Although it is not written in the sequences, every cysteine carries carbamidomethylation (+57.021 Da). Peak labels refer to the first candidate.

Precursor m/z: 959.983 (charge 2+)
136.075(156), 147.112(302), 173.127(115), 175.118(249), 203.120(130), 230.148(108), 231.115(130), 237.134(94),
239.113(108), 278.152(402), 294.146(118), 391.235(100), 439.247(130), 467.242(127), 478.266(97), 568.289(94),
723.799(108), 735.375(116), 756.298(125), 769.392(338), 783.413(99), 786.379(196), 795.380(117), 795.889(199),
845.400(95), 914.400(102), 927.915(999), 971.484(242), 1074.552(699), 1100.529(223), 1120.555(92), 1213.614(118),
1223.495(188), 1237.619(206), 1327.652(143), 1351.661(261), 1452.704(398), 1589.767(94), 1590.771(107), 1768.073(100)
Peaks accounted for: 175.12 -> y1 +R, 735.38 -> y6, 1074.55 -> y9 +PLE, 1237.62 -> y10 +Y, 1351.66 -> y11 +N, 1452.70 -> y12 +T, 1589.77 -> y13 +H, 795.38 -> y13++, 231.12 -> b2 +VM, 467.24 -> b4 +VH, 568.29 -> b5 +T, 845.40 -> b7 +NY, 786.38 -> y13-H2O++, 203.12 -> a2, 439.25 -> a4, 136.08 -> imm(Y), 1590.77 -> y13 iso1
Leading candidate: VMVHTNYPLEGQVFER (confidence 0.90)
Modified residues: none
Molecular formula: C86H131N23O25S
Monoisotopic mass: 1917.9407 Da
Matched intensity: 42%
Bond coverage: 8 of 15
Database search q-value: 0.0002
Order not shown by the fragments: V1-M2, P8-E10, G11-E15

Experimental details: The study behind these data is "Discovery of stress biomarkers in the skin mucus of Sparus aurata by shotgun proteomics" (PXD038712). Sample organism: Sparus aurata. Sample details: material: skin mucus; treatment: hypoxia. Protease for the digest: trypsin. Acquired on Q Exactive.